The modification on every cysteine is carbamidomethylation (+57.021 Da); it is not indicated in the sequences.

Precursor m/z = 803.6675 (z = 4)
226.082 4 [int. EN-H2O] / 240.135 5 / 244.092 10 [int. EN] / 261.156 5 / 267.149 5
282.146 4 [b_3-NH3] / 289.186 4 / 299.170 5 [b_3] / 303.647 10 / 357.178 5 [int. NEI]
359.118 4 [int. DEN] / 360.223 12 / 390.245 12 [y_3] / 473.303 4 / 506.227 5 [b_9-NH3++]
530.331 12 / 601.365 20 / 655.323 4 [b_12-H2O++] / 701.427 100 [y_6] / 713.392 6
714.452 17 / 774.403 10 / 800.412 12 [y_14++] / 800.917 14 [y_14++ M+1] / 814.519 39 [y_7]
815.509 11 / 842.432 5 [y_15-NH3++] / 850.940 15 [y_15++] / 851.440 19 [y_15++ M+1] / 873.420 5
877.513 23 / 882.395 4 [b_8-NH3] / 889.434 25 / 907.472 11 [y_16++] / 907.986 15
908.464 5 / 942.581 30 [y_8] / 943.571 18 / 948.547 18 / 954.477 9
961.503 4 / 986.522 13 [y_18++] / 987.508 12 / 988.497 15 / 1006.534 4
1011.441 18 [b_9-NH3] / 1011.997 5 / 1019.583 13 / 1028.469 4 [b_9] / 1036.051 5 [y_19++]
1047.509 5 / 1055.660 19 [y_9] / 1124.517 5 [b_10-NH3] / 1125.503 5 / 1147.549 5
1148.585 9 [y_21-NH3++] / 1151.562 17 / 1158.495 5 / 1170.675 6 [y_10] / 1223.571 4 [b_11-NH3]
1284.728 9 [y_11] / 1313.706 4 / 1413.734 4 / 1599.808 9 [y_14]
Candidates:
1. QAVDENKNEIVSALTGEENDLQLPTLSKR (prob. 0.50)
2. QAVDENKNELVSALTGEENDLQLPTLSKR (prob. 0.50)
Observed mass: 3210.641 Da
Looks chimeric with: KNNVASVTFADNEAAYLAGIAAAK/3 at m/z 803.75, with y_3 289.186, y_4 360.223, y_5 473.303, y_6 530.331, y_7 601.365, b_7 713.392, y_8 714.452, y_9 877.513, y_10 948.547, b_9 961.503, y_11 1019.583

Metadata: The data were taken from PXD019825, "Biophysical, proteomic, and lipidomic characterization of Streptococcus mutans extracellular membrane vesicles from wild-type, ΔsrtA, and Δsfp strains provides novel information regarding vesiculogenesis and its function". The sample material stems from Streptococcus mutans serotype C. Recorded for this sample: material: cytoplasmic membrane; medium: Terleckyj defined medium; genotype: srtA deletion. Protein digestion was performed with trypsin. Spectra were acquired on Q Exactive HF.